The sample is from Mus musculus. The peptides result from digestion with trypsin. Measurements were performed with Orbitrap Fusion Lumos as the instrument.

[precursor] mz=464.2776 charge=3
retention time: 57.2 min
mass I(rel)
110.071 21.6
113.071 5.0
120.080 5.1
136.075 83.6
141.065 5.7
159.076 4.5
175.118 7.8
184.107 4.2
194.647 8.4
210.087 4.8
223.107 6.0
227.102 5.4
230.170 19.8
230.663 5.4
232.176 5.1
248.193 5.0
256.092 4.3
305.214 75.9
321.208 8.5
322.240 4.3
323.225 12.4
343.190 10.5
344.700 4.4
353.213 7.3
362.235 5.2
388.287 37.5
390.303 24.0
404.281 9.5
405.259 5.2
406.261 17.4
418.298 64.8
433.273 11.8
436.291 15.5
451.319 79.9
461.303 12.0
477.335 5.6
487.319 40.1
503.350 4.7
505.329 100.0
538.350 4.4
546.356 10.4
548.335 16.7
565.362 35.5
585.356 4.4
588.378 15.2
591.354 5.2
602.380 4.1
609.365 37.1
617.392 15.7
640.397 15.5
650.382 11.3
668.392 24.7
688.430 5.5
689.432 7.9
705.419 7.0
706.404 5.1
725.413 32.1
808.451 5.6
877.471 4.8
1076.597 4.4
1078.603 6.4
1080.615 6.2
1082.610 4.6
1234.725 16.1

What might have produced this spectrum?
[+304.2071]-ISYGTNK[+304.2071] (prob. 99%)

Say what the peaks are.
imm(Y) at 136.075, internal GT-H2O at 141.065, internal GT at 159.076, cleaved tag at 305.214, y4-H2O++ at 353.213, a1 at 390.303, b1 at 418.298, y1 at 451.319, a2 at 477.335, b2-H2O at 487.319, b2 at 505.329, y2-NH3 at 548.335, y2 at 565.362, a3 at 640.397, b3-H2O at 650.382, b3 at 668.392, y4-H2O at 705.419, y4-NH3 at 706.404, b4 at 725.413, b5-H2O at 808.451